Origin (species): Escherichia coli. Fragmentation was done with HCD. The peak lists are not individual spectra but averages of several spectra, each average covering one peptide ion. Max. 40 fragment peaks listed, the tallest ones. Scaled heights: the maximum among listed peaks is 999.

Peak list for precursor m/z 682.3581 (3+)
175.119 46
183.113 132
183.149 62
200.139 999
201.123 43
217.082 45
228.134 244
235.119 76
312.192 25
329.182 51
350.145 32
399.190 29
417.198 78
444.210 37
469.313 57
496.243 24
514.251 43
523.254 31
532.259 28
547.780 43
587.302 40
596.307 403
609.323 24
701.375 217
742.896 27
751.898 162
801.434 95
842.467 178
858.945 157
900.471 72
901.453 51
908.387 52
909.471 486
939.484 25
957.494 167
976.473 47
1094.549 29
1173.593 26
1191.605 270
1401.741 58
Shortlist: {"NITDVTPIPHN(+0.98)GC(+57.02)RPPKK": "confident, 99%"}
Monoisotopic mass: 2044.0524 Da
Backbone bonds with an ion: 10 of 17
From protein: Small ribosomal subunit protein uS11 (rpsK, P0A7R9)
Position in protein: 109-126
Order taken from the database: N1-I2, P7-I8, G12-R14, P15-K18
Annotation:
469.313: y4
842.467: y7 +GC(+57.02)R
957.494: y8 +N(+0.98)
1094.549: y9 +H
547.780: y9²⁺
1191.605: y10 +P
596.307: y10²⁺
1401.741: y12 +PI
701.375: y12²⁺
751.898: y13²⁺ +T
801.434: y14²⁺ +V
858.945: y15²⁺ +D
909.471: y16²⁺ +T
228.134: b2 +NI
329.182: b3 +T
444.210: b4 +D
742.896: y13-H2O²⁺
900.471: y16-H2O²⁺
200.139: a2
183.113: internal VT-H2O
201.123: internal VT
217.082: internal TD
235.119: internal PH
312.192: internal TPI
350.145: internal PHN(+0.98)
417.198: internal TDVT